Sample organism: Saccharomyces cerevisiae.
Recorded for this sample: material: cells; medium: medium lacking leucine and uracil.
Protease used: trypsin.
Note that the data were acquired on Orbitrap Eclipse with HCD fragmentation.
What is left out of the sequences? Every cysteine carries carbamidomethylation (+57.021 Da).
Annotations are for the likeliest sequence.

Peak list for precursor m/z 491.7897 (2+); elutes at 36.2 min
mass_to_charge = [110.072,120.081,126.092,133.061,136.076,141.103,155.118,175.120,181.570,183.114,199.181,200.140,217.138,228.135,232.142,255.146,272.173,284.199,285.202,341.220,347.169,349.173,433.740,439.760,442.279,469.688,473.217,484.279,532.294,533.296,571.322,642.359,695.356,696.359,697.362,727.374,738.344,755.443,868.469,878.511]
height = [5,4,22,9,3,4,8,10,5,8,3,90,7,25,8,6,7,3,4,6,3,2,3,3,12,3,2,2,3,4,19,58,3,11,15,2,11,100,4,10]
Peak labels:
175.120 y1
272.173 y2
442.279 y3
571.322 y4
642.359 y5
755.443 y6
228.135 b2
341.220 b3
255.146 y2-NH3
200.140 a2
484.279 internal-LAEK(+42.01)
126.092 K(ac)-NH3 immonium
Call: NILAEK(+42.01)PR [0.99]
Modifications: acetylation on K6; Chemical formula: C43H75N13O13; Theoretical neutral mass: 981.5607 Da; Matched intensity: 70%; From protein: Histone chaperone ASF1 (ASF1, P32447); Neutral mass: 981.565 Da; Residues whose order the peaks leave open: N1-I2